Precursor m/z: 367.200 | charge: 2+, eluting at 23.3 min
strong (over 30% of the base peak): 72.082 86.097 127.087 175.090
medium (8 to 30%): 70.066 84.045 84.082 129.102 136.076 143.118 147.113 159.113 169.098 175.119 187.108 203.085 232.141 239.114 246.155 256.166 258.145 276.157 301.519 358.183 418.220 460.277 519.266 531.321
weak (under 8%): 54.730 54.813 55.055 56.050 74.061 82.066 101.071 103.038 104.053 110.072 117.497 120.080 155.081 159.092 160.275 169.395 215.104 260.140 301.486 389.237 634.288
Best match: AMAALEK [99%]
Modified residues: none
Chemical formula: C31H56N8O10S
Residues whose order the peaks leave open: A1-M2
Fragment annotation: imm(E-H2O) (84.045), imm(K-NH3) (84.082), imm(L/I) (86.097), imm(M) (104.053), y1-H2O+ (129.102), y1+ (147.113), a2+ (175.090), b2+ (203.085), internal-AAL (256.166), y2-H2O+ (258.145), y2+ (276.157), y3+ (389.237), y4+ (460.277), y5+ (531.321)

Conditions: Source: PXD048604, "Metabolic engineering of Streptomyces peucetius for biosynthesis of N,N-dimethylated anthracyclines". The sample material stems from Streptomyces peucetius subsp. caesius. The sample was digested using trypsin. The instrument was Q Exactive HF, and the fragmentation method was HCD.